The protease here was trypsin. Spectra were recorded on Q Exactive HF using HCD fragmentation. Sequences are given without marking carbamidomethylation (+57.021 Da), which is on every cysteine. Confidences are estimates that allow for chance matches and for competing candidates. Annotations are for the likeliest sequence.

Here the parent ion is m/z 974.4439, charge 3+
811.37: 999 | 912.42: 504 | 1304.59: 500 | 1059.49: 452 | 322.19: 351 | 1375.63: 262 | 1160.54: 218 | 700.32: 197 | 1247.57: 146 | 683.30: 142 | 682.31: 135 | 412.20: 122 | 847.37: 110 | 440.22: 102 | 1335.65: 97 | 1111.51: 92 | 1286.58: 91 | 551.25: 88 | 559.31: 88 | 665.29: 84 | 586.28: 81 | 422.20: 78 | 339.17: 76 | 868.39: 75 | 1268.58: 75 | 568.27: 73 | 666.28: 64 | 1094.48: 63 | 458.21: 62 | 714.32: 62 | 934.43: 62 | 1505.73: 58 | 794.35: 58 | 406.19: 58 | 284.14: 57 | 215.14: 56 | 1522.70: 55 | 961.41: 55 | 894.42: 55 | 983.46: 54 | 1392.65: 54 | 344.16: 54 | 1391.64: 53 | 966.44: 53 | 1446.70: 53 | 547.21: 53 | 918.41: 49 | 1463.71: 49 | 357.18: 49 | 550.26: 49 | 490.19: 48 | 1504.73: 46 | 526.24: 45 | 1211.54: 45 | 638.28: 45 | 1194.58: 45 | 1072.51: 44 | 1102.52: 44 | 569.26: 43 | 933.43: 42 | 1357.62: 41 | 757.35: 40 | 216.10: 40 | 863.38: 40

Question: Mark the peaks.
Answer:
a2: 215.14
int NT: 216.10
int PW: 284.14
y2: 322.19
b3-H2O: 339.17
int NTQ: 344.16
b3: 357.18
y6^2+: 406.19
int PWQ: 412.20
b4-H2O: 440.22
int PYND: 490.19
int QNPW: 526.24
y4: 551.25
b5-H2O: 568.27
b5: 586.28
b6-H2O: 682.31
b6-NH3: 683.30
b6: 700.32
y5: 714.32
y6-NH3: 794.35
y6: 811.37
y7: 912.42
y17-NH3^2+: 961.41
b8-NH3: 966.44
b8: 983.46
y8: 1059.49
b9-NH3: 1094.48
b9: 1111.51
y9: 1160.54
y10: 1247.57
y11-H2O: 1286.58
y11: 1304.59
y12-H2O: 1357.62
y12: 1375.63
y13: 1522.70

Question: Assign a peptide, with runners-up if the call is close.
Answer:
1) ELNTQNPWQSSNFAGSTFTPYNDFR, 99%

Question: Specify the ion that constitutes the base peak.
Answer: The peak at m/z 811.37 is y6: the last 6 residues (PYNDFR), charge 1+.

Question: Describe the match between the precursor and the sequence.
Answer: Against the calculated m/z of 974.4424, the error is +1.6 ppm.